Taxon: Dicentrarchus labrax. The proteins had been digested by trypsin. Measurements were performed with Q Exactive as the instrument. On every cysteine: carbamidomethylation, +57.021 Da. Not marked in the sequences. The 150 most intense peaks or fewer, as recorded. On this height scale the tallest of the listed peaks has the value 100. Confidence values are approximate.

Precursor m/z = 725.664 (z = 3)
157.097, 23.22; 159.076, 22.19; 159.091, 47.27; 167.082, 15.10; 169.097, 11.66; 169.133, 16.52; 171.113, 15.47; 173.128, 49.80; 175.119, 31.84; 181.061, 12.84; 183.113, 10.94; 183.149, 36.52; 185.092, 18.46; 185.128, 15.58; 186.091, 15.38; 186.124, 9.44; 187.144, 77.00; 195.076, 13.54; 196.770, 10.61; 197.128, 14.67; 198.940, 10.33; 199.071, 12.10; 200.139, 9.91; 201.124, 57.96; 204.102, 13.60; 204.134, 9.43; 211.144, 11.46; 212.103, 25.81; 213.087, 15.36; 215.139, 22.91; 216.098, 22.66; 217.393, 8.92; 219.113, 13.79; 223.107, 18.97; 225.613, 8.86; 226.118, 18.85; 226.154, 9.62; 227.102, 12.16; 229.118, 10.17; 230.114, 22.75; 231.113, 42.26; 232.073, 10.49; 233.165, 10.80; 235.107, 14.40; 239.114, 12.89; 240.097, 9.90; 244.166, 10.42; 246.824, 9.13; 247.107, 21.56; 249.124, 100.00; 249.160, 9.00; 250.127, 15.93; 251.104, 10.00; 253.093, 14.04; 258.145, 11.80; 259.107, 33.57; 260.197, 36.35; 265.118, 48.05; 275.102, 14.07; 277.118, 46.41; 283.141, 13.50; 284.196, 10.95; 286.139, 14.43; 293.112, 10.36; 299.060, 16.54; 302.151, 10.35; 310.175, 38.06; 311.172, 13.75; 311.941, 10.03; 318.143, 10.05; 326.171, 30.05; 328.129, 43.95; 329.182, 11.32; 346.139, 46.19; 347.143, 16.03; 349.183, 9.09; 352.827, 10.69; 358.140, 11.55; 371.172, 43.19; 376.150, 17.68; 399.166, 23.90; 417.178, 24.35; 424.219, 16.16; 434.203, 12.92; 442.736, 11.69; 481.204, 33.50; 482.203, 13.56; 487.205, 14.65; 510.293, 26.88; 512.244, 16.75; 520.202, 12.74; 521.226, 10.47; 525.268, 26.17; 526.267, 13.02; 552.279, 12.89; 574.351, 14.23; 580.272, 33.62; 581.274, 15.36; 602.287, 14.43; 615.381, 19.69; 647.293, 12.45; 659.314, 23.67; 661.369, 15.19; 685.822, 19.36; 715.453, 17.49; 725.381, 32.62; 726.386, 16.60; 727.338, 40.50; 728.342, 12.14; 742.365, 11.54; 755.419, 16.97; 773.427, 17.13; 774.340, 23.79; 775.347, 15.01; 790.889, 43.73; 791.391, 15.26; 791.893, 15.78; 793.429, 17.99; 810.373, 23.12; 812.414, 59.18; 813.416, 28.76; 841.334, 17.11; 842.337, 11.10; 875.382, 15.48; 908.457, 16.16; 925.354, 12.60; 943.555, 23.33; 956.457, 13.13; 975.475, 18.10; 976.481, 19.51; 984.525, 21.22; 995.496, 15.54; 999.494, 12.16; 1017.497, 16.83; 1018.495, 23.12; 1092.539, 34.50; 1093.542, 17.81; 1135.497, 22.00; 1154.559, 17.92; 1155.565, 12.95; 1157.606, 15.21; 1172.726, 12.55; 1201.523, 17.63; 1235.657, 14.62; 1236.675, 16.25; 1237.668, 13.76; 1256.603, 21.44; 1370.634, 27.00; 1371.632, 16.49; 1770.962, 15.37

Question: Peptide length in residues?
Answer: It contains 18 residues.

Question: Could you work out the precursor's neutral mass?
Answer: It comes to 2173.970 Da, via (m/z − 1.00728) × 3.

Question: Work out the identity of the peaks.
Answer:
  201.124 a2
  204.102 y3-NH3++
  229.118 b2
  310.175 y2
  424.219 y3
  481.204 b4
  482.203 b4 M+1
  525.268 y4
  526.267 y4 M+1
  552.279 a5
  580.272 b5
  581.274 b5 M+1
  727.338 b6
  728.342 b6 M+1
  810.373 b7-H2O
  812.414 y7
  813.416 y7 M+1
  956.457 b8
  975.475 y8
  976.481 y8 M+1
  1201.523 y10-H2O

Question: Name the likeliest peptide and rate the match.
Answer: {"DIDHVFTQEDYSSLTNYK": "99%"}

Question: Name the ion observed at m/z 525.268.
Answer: Ion y4 is the peak at m/z 525.268: the last 4 residues (TNYK), charge 1+.

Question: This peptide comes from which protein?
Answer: DNA helicase (chd4b, A0A8C4EWP5), residues 163 to 180.

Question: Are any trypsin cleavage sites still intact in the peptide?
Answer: The peptide contains none.